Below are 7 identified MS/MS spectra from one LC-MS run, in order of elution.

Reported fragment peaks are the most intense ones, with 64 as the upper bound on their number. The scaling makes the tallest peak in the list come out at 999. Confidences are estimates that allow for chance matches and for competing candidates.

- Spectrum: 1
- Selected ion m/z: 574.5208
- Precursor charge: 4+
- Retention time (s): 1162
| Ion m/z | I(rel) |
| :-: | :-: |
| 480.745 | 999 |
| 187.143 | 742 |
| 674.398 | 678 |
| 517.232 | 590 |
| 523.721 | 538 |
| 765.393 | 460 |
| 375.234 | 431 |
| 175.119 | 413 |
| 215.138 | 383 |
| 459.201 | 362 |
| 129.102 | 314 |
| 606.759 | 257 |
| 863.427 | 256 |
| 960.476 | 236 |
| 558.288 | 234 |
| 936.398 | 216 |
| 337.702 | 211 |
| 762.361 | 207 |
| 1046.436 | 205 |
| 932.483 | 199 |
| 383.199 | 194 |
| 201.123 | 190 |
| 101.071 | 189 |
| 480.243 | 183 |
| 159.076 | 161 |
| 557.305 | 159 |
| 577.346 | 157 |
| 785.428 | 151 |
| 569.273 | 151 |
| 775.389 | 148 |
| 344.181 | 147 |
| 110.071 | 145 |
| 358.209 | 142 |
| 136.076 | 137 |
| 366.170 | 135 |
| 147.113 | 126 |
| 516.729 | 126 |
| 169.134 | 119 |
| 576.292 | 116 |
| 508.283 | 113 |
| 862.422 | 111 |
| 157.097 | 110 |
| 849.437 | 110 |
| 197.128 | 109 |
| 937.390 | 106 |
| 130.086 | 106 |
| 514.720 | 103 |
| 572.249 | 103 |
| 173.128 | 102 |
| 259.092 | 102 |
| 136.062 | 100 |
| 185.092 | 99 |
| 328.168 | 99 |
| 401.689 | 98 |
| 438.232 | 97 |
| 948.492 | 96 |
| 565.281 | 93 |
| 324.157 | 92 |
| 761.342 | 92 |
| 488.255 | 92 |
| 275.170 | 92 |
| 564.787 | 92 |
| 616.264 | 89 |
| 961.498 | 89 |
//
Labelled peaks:
imm. Q 101.071
imm. H 110.071
y(1)-H2O 129.102
y(1)-NH3 130.086
imm. Y 136.076
y(1) 147.113
y(2) 275.170
internal-PVM 328.168
b(6) 2+ 366.170
y(6) 2+ 383.199
b(7) 2+ 401.689
y(3) 438.232
b(8) 2+ 459.201
b(9)-H2O 2+ 514.720
b(9) 2+ 523.721
y(4) 569.273
b(10) 2+ 572.249
b(11)-H2O 2+ 606.759
y(6) 765.393
b(9) 1046.436
Best hit: RHGHNEADEPSATQPVMYQK (99%)

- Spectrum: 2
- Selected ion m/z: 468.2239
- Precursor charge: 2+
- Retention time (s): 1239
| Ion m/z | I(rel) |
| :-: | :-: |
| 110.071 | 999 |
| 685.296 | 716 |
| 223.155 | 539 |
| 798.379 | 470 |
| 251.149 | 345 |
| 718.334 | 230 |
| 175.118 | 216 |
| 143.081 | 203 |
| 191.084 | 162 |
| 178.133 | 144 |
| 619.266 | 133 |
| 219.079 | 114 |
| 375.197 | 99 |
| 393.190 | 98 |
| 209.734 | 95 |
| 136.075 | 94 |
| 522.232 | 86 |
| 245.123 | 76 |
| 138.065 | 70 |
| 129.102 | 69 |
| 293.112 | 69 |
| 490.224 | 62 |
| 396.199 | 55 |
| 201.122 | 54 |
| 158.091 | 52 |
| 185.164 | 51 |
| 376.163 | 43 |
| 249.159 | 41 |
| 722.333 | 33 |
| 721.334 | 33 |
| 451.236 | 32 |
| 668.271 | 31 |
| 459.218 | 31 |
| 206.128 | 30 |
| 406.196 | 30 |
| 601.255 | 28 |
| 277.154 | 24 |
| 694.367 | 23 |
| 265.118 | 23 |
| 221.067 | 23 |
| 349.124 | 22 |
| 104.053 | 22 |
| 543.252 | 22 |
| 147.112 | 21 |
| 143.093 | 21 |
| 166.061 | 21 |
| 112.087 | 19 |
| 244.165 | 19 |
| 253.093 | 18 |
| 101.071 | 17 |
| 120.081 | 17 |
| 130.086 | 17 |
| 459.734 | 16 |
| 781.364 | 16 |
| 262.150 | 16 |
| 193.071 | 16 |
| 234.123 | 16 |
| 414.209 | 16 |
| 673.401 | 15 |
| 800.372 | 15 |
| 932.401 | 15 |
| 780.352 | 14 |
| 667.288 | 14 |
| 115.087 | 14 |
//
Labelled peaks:
imm. M 104.053
imm. H 110.071
imm. R-NH3 112.087
imm. Y 136.075
y(1)-NH3 158.091
y(1) 175.118
a(2) 223.155
y(2)-NH3 245.123
internal-LY-CO 249.159
b(2) 251.149
y(2) 262.150
internal-YE-CO 265.118
internal-LY 277.154
internal-YE 293.112
y(3)-NH3 376.163
y(3) 393.190
b(3)-H2O 396.199
internal-LYE 406.196
b(3) 414.209
precursor-H2O 2+ 459.218
y(4) 522.232
b(4) 543.252
y(5)-H2O 667.288
y(5)-NH3 668.271
y(5) 685.296
y(6) 798.379
Best hit: HLYEMSR (99%)
Likely interfering peptide: SMVEDAER, 2+, precursor 468.71. Ions: b(2) 219.079, y(3) 375.197, y(4) 490.224, y(5) 619.266, y(6) 718.334

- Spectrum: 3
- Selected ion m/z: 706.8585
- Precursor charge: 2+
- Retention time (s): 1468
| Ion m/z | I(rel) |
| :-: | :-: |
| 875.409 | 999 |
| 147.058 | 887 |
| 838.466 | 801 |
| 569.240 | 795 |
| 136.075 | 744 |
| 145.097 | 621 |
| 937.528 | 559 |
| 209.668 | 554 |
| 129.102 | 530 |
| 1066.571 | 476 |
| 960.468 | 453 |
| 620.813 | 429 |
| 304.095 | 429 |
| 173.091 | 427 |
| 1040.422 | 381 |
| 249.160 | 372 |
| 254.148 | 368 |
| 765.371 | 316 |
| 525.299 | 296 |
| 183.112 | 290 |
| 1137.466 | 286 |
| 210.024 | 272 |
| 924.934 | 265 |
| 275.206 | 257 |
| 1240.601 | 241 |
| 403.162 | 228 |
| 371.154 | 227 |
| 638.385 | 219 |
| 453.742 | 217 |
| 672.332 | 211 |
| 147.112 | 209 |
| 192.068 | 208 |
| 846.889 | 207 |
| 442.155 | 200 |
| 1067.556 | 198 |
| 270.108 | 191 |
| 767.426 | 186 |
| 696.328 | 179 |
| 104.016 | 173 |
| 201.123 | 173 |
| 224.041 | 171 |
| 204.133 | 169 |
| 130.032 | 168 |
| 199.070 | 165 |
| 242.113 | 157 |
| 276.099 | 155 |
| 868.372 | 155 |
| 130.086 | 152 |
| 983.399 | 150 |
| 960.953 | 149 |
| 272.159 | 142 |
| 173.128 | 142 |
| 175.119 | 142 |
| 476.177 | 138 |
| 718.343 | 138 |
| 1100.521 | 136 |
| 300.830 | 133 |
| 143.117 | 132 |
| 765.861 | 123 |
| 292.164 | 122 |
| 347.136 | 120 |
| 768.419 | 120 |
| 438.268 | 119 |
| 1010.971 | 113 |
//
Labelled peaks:
y(1)-H2O 129.102
y(1)-NH3 130.086
imm. Y 136.075
a(2) 145.097
y(1) 147.112
b(2) 173.091
y(2) 275.206
b(3) 347.136
internal-C[+71.0371]EV 403.162
y(3) 438.268
b(4) 476.177
y(4) 525.299
y(10) 2+ 620.813
y(5) 638.385
y(6) 767.426
y(7) 838.466
y(8) 937.528
y(9) 1066.571
Best hit: TAC[+71.0371]EVAEISYKK (90%)

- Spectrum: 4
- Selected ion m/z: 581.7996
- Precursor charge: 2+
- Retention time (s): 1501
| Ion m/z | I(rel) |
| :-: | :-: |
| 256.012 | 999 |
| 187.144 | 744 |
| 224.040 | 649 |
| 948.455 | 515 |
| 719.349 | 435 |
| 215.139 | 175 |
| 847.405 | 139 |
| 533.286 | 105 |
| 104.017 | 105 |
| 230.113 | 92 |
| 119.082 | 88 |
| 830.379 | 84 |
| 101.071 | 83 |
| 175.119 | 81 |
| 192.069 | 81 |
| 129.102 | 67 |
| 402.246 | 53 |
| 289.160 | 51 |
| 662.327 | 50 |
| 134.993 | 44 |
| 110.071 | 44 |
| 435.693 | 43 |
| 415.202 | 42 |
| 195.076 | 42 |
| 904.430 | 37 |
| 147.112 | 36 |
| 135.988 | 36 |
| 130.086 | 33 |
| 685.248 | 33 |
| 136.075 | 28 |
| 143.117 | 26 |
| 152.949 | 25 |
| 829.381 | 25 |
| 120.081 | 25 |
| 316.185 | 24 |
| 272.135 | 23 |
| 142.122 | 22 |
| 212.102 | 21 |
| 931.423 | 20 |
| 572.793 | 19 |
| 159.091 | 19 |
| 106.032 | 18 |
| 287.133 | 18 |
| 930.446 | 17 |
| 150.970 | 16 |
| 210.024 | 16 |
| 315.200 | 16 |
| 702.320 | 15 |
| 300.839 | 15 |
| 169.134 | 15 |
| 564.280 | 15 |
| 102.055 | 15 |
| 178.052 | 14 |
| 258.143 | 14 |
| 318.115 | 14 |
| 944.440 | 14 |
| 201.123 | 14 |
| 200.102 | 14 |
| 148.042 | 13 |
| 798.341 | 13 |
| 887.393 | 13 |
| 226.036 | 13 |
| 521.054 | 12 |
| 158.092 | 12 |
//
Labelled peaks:
imm. Q 101.071
imm. E 102.055
y(1)-NH3 158.092
y(1) 175.119
a(2) 187.144
internal-TQ-H2O 212.102
b(2) 215.139
internal-TQ 230.113
y(2)-NH3 272.135
internal-TQG 287.133
y(2) 289.160
b(3) 316.185
y(3) 402.246
y(7)-H2O 2+ 415.202
y(4) 533.286
precursor-H2O 2+ 572.793
y(5) 662.327
y(6)-NH3 702.320
y(6) 719.349
y(7)-NH3 830.379
y(7) 847.405
y(8)-H2O 930.446
y(8)-NH3 931.423
y(8) 948.455
Best hit: TITQGEMINR (99%)

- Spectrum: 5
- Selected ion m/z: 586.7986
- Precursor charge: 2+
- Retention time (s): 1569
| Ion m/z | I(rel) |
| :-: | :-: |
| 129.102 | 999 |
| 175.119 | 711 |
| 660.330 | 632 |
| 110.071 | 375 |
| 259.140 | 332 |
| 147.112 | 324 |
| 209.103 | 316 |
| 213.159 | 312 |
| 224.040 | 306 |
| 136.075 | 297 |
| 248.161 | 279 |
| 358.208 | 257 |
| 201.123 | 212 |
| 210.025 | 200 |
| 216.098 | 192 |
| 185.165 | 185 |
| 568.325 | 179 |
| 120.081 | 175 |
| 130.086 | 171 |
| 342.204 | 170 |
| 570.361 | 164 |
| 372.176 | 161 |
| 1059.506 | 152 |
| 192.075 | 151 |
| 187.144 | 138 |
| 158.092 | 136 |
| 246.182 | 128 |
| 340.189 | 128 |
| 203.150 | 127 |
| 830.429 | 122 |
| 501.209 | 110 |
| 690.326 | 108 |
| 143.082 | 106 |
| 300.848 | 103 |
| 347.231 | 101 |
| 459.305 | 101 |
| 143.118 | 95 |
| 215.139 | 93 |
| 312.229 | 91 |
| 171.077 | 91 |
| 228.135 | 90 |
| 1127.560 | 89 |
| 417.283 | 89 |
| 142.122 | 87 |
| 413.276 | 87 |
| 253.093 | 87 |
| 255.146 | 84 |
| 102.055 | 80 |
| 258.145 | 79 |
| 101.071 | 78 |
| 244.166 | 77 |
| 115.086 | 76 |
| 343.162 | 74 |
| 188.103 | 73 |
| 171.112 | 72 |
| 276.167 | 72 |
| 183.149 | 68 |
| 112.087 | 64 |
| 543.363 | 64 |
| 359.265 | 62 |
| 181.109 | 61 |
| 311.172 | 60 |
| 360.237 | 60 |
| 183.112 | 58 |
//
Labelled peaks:
imm. E 102.055
imm. R-NH3 112.087
a(2) 143.118
y(1)-NH3 158.092
b(2) 171.112
y(1) 175.119
b(3) 228.135
y(2)-NH3 259.140
y(2) 276.167
b(4) 343.162
y(6) 660.330
y(8) 830.429
y(11) 1059.506
Best hit: IGGDGLPGETTR (99%)

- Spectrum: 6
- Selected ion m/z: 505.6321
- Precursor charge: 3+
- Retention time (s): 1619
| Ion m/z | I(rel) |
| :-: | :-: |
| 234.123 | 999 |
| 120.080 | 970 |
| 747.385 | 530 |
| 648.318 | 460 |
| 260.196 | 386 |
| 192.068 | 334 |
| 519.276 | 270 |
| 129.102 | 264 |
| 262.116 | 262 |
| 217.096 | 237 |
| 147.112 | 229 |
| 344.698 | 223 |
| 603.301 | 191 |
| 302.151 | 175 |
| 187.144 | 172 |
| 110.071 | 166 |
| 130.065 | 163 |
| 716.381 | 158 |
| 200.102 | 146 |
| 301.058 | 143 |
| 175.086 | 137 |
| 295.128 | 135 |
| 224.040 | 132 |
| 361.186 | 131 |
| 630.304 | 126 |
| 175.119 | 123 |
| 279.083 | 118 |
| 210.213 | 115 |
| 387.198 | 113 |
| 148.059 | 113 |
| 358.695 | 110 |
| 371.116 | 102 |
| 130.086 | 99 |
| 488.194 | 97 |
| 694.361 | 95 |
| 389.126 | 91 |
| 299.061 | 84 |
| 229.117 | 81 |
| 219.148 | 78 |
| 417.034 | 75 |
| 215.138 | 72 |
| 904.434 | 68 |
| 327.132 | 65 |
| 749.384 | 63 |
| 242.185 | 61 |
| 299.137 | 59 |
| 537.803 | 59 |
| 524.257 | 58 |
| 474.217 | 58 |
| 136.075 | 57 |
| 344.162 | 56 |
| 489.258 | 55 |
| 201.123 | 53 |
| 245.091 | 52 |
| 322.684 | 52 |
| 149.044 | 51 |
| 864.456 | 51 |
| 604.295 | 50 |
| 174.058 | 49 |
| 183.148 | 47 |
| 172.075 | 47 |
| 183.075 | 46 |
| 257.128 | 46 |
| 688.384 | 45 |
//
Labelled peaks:
imm. H 110.071
y(1) 175.119
b(2)-NH3 183.075
b(2) 200.102
y(3) 387.198
y(4) 524.257
y(10) 2+ 537.803
y(6) 694.361
y(8) 864.456
Best hit: AQIKPLAVGIHPDR (90%)
Likely interfering peptide: NFVEGSDIK, 2+, precursor 504.75. Ions: y(1) 147.112, y(2) 260.196, b(2) 262.116, b(3) 361.186, y(5) 519.276, y(6) 648.318, y(7) 747.385

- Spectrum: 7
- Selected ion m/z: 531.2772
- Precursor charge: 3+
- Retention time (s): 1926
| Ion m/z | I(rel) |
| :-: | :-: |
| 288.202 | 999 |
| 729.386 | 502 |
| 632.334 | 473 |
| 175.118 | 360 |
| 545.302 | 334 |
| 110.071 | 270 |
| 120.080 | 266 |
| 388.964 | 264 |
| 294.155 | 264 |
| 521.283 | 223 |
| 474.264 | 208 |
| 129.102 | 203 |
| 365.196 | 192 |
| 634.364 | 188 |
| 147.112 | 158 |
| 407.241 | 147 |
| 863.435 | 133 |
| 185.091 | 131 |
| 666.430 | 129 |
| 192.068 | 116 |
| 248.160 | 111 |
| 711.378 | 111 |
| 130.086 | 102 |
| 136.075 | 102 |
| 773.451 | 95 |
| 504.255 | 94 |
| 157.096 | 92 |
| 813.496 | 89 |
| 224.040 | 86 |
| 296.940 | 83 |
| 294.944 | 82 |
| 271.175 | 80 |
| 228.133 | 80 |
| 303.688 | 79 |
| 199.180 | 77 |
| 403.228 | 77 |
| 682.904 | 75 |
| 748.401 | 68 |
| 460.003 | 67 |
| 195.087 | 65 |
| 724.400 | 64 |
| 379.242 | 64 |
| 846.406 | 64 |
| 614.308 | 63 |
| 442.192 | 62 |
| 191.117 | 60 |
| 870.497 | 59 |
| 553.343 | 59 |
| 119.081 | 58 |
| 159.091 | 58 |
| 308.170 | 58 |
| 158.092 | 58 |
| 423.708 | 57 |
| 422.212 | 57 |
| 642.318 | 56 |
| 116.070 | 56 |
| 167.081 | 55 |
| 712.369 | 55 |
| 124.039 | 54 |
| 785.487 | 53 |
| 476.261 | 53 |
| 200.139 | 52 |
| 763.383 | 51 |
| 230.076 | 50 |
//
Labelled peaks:
imm. H 110.071
a(2) 129.102
b(2) 157.096
y(1)-NH3 158.092
internal-PS-H2O 167.081
y(1) 175.118
internal-PS 185.091
internal-GH 195.087
internal-LN-CO 200.139
internal-LN 228.133
internal-ND 230.076
y(2)-NH3 271.175
y(2) 288.202
b(3) 294.155
internal-GHL 308.170
y(7) 2+ 365.196
a(4) 379.242
y(3) 403.228
b(4) 407.241
internal-GHLN 422.212
b(8)-NH3 2+ 423.708
internal-PSAAD 442.192
y(4) 474.264
b(5)-NH3 504.255
b(5) 521.283
y(5) 545.302
y(6) 632.334
b(6) 634.364
y(7)-H2O 711.378
y(7) 729.386
b(7) 748.401
b(8)-NH3 846.406
b(8) 863.435
Best hit: VGHLNLNDPSAADLR (99%)

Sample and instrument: Proteins were cut into peptides with trypsin. Recorded on Q Exactive HF.